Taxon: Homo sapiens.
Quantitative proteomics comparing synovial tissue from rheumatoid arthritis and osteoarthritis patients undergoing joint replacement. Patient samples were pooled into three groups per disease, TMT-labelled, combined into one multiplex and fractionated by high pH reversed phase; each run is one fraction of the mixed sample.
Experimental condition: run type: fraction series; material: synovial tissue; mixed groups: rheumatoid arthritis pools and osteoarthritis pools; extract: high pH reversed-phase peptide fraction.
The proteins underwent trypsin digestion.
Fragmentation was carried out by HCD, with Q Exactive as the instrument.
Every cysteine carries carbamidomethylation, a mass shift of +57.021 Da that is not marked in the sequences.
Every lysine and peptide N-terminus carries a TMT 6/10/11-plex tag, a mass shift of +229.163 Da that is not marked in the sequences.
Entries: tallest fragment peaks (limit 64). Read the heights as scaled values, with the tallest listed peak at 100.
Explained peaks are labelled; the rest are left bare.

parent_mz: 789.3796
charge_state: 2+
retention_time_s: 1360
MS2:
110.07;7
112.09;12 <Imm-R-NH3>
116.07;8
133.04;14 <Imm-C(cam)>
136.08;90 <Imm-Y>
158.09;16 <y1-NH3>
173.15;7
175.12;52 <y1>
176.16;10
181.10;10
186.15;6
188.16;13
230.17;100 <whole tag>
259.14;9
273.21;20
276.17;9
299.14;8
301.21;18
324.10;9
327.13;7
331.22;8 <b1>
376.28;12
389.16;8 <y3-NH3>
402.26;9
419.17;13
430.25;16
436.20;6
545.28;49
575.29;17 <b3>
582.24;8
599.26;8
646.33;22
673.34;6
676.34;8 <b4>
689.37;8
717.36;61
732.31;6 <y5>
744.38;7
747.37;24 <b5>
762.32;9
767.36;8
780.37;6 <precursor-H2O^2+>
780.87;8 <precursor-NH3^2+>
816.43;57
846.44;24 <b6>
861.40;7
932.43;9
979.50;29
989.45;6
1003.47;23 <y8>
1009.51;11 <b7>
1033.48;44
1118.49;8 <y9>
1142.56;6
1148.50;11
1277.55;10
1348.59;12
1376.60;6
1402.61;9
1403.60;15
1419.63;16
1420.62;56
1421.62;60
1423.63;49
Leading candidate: TEDTAVYYCAR - secure
Mods: only the fixed ones
Calculated mass: 1576.7394 Da
Matched intensity: 36%
Backbone bonds with an ion: 8 of 10
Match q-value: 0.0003
Source protein: Immunoglobulin heavy variable 3-72 (IGHV3-72, A0A0B4J1Y9)
Species: Homo sapiens
Order taken from the database: Y8-A10
Apparently also in the isolation window: AEDTGIYYCTR (2+, m/z 789.38): y2 276.17, b2 430.25, y3 436.20, b3 545.28, y4 599.26, b4 646.33, y5 762.32, b6 816.43, y7 932.43, b7 979.50, y8 1033.48, b8 1142.56, y9 1148.50, y10 1277.55